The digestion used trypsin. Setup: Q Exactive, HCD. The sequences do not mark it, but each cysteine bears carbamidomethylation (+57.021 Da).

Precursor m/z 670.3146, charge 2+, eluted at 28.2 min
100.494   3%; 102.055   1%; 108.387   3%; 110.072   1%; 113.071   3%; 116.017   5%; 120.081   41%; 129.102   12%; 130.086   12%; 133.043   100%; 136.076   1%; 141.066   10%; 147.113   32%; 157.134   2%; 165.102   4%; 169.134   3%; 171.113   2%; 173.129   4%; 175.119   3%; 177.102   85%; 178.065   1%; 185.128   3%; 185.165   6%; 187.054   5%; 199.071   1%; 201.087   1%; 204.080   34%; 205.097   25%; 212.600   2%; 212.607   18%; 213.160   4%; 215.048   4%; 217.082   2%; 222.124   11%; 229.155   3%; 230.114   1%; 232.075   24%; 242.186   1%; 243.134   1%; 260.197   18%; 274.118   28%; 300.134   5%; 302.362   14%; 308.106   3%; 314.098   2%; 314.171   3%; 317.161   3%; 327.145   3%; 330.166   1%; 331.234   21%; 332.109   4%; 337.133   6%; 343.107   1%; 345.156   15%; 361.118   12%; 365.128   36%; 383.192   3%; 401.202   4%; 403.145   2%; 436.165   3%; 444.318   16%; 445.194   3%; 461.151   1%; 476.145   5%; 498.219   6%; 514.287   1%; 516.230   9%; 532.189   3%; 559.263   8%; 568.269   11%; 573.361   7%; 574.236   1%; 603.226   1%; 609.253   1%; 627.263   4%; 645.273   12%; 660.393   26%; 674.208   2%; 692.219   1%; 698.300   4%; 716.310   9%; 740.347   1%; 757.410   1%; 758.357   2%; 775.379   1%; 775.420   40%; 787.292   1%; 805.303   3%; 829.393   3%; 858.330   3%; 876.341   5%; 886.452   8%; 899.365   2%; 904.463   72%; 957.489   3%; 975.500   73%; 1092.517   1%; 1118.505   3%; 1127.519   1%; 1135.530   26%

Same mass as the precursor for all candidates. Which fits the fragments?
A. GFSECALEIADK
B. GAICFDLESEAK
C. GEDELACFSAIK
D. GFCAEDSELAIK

The peptide is GFCAEDSELAIK (D). Count the b and y ions that match: 4 for A, 1 for B, 3 for C and 14 for D.

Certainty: 0.99
What each peak is: 102.055: immonium E; 120.081: immonium F; 129.102: y1-H2O; 130.086: y1-NH3; 133.043: immonium C(cam); 147.113: y1; 157.134: internal LA-CO; 177.102: a2; 185.128: internal LA; 199.071: internal SE-H2O; 201.087: internal AE; 204.080: internal CA-CO; 205.097: b2; 217.082: internal SE; 232.075: internal CA; 242.186: y2-H2O; 243.134: internal EL; 260.197: y2; 308.106: internal FC; 314.098: internal EDS-H2O; 314.171: internal ELA; 330.166: internal SEL; 331.234: y3; 332.109: internal EDS; 337.133: a3; 343.107: internal CAE-H2O; 361.118: internal CAE; 365.128: b3; 401.202: internal SELA; 403.145: internal AEDS; 436.165: b4; 444.318: y4; 445.194: internal DSEL; 461.151: internal EDSE; 476.145: internal CAED; 559.263: y10-H2O²⁺; 568.269: y10²⁺; 573.361: y5; 660.393: y6; 757.410: y7-H2O; 775.420: y7; 886.452: y8-H2O; 904.463: y8; 957.489: y9-H2O; 975.500: y9; 1118.505: y10-NH3; 1135.530: y10